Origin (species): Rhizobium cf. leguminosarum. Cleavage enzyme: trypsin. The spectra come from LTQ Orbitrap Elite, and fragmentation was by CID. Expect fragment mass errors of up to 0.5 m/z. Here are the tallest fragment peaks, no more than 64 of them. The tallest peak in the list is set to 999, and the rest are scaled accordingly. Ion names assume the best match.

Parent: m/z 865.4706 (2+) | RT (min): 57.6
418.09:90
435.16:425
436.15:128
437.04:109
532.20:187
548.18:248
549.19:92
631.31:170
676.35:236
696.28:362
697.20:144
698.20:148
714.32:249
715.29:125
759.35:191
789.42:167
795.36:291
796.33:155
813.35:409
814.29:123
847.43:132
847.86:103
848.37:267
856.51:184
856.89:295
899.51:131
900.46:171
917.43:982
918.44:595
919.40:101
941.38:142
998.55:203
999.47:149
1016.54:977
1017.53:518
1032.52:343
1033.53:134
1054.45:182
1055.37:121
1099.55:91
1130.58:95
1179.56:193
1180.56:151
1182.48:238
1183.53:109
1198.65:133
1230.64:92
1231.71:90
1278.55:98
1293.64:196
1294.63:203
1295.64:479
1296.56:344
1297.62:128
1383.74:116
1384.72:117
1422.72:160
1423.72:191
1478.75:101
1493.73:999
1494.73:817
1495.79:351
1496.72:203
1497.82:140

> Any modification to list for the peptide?
No.

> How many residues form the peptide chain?
It contains 17 residues.

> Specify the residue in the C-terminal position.
The residue is lysine (K).

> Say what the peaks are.
* 418.09 = y4
* 532.20 = y5
* 631.31 = y6
* 696.28 = b7-H2O
* 697.20 = b7-H2O 13C
* 714.32 = b7
* 715.29 = b7 13C
* 759.35 = y7
* 795.36 = b8-H2O
* 796.33 = b8-H2O 13C
* 813.35 = b8
* 814.29 = b8 13C
* 856.51 = p-H2O²⁺
* 900.46 = y9-NH3
* 917.43 = y9
* 918.44 = y9 13C
* 998.55 = y10-H2O
* 1016.54 = y10
* 1017.53 = y10 13C
* 1099.55 = b11
* 1198.65 = b12
* 1230.64 = y12
* 1294.63 = b13-H2O
* 1295.64 = b13-NH3
* 1296.56 = b13-NH3 13C
* 1383.74 = b14
* 1384.72 = b14 13C
* 1478.75 = b15-H2O

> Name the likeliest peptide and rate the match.
VAEAETIVGTQVNAISK
Posterior probability: 99%
Alternative assignments: nothing close

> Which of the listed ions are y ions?
y4, y5, y6, y7, y9, y10 and y12.

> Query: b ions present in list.
b7, b8, b11, b12 and b14.

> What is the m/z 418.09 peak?
The ion y4 accounts for m/z 418.09: the last 4 residues (AISK), charge 1+.

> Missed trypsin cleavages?
None present.